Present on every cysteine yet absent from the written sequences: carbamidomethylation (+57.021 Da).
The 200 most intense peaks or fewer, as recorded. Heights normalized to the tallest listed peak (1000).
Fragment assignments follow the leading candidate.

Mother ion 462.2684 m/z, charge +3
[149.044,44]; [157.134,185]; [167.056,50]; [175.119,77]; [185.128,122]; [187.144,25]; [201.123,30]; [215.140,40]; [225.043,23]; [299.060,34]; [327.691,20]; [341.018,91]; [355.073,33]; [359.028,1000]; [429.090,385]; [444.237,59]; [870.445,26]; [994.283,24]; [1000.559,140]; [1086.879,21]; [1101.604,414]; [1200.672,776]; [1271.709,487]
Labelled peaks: 175.119 [y1 +R] | 444.237 [y7++] | 1000.559 [y8 +L] | 1101.604 [y9 +T] | 1200.672 [y10 +V] | 1271.709 [y11 +A] | 185.128 [b2 +LA] | 870.445 [y7-NH3] | 157.134 [a2] | 187.144 [TL-CO internal] | 201.123 [VT internal] | 215.140 [TL internal]
Ranking:
* LAVTLANELERR: 0.99
Elemental formula: C59H105N19O19; Calculated mass: 1383.7834 Da; Mass error: -0.0 ppm; Matched intensity: 58%; Bonds covered: 6 of 11; From protein: Uncharacterized helicase C28H8.3 (C28H8.3, Q09475); Measured neutral mass: 1383.783 Da; Residues the ladder does not order: A6-R11

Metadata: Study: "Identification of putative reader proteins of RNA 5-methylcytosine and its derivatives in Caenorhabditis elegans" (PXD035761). Species of origin: Caenorhabditis elegans. The proteins were cleaved with trypsin. Instrument used: Q Exactive. Charge deconvolution was applied to those fragments whose charge was readable.